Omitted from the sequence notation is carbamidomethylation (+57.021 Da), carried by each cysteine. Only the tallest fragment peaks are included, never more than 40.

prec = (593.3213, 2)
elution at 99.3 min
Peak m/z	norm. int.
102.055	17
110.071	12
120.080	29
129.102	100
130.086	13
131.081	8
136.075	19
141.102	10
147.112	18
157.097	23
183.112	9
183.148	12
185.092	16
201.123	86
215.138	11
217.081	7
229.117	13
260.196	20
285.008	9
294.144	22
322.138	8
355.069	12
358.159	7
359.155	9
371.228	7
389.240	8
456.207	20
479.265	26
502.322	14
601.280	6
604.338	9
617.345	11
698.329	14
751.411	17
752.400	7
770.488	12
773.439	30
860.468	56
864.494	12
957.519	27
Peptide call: DLPSGVDIEIK (0.99)
Modified residues: none
Monoisotopic mass: 1184.6289 Da
Share of listed intensity explained: 68%
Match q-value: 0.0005
Species: Bacillus subtilis
Measured neutral mass: 1184.628 Da
Peptide ends: one end was not made by the enzyme
Residues whose order the peaks leave open: D1-L2, G5-V6
Peak identities: 129.102: y1-H2O, 201.123: a2, 860.468: y8, 773.439: y7, 957.519: y9, 479.265: y9++, 157.097: int GV, 260.196: y2, 456.207: int PSGVD, 147.112: y1, 102.055: imm. E, 185.092: int PS, 502.322: y4, 130.086: y1-NH3, 229.117: b2, 617.345: y5, 359.155: int SGVD, 389.240: y3, 358.159: int DIE, 371.228: y3-H2O

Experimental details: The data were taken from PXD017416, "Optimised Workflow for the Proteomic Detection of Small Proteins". The sample derives from Bacillus subtilis subsp. subtilis str. 168. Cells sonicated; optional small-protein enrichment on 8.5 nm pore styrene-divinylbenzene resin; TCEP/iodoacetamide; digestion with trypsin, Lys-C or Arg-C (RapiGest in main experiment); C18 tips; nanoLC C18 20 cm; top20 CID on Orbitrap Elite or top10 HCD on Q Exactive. Conditions of this sample: strain: 168 trp+; material: cells (intracellular proteins); extract: Lys-C digest; method: Q Exactive, HCD. Proteins were subjected to digestion with trypsin. Fragmentation: HCD.